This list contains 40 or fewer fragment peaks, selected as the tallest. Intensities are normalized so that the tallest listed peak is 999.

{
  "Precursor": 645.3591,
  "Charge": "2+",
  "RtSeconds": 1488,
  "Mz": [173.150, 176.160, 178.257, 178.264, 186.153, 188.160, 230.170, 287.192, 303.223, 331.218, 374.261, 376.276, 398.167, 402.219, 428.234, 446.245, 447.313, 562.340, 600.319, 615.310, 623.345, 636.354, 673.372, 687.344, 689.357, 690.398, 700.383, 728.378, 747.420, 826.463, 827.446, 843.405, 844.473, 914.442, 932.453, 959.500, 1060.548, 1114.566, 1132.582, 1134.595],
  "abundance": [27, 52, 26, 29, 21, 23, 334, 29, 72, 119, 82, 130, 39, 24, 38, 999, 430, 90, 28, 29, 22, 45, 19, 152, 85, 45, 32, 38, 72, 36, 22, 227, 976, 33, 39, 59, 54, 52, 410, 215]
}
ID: [+229.1629]-TDPGQDAK[+229.1629]
Match confidence: 99%
Molecular formula: C49[13C]8H94N12[15N]2O19
Monoisotopic mass: 1288.7029 Da
Precursor neutral mass: 1288.704 Da
Order not shown by the fragments: none
Annotation: {"376.276": "y1", "447.313": "y2", "562.340": "y3", "690.398": "y4", "747.420": "y5", "844.473": "y6", "959.500": "y7", "331.218": "b1", "446.245": "b2", "600.319": "b4", "728.378": "b5", "843.405": "b6", "914.442": "b7", "673.372": "y4-NH3", "826.463": "y6-H2O", "827.446": "y6-NH3", "428.234": "b2-H2O", "303.223": "a1", "700.383": "a5", "636.354": "precursor-H2O²⁺", "398.167": "DPGQ internal", "230.170": "intact tag"}

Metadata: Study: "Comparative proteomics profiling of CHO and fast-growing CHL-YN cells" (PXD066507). organism=Cricetulus griseus. Conditions of this sample: tmt channels: CHO-K1-IgG cells, CHL-YN-IgG cells, lung tissue (triplicates); fraction: 23. The peptides come from proteins digested with trypsin. Instrument = Orbitrap Fusion Lumos; fragmentation = HCD.